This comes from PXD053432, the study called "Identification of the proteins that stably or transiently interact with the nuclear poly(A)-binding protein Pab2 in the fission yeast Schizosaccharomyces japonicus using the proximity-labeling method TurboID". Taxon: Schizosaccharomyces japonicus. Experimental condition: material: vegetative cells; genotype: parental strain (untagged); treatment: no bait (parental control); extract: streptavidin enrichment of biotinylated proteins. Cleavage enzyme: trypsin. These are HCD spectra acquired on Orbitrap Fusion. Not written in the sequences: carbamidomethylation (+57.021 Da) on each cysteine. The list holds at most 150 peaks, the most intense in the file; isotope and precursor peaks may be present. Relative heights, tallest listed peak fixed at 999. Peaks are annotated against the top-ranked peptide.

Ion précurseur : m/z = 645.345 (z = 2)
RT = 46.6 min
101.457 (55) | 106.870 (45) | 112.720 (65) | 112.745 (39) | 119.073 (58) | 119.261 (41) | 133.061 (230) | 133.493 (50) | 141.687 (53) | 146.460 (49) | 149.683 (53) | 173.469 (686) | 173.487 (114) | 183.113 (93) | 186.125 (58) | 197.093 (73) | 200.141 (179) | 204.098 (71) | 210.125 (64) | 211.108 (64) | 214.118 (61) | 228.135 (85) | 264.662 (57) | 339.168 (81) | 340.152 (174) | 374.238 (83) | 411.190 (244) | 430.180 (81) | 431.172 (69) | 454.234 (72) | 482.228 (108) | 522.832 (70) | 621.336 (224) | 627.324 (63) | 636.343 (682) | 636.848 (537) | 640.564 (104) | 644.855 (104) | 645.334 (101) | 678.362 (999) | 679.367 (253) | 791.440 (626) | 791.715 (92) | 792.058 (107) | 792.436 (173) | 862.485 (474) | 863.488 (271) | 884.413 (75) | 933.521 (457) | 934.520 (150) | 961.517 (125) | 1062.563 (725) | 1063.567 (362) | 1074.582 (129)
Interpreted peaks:
mz,ion
621.34,y5
678.36,y6
791.44,y7
862.49,y8
933.52,y9
1062.56,y10
228.14,b2
210.13,b2-H2O
211.11,b2-NH3
339.17,b3-H2O
340.15,b3-NH3
411.19,b4-NH3
482.23,b5-NH3
200.14,a2
636.34,precursor-H2O++
636.85,precursor-H2O++ M+1
679.37,y6 M+1
792.44,y7 M+1
863.49,y8 M+1
934.52,y9 M+1
1063.57,y10 M+1
Sequence: QVEAALGGFLER 99%
Mods: none
Calculated mass: 1288.6776 Da
Bond coverage: 6 of 11
Protein: Acetyl-CoA/biotin carboxylase (cut6, B6K3W9)
Protein positions: 1450-1461
Taxon: Schizosaccharomyces japonicus
Measured neutral mass: 1288.675 Da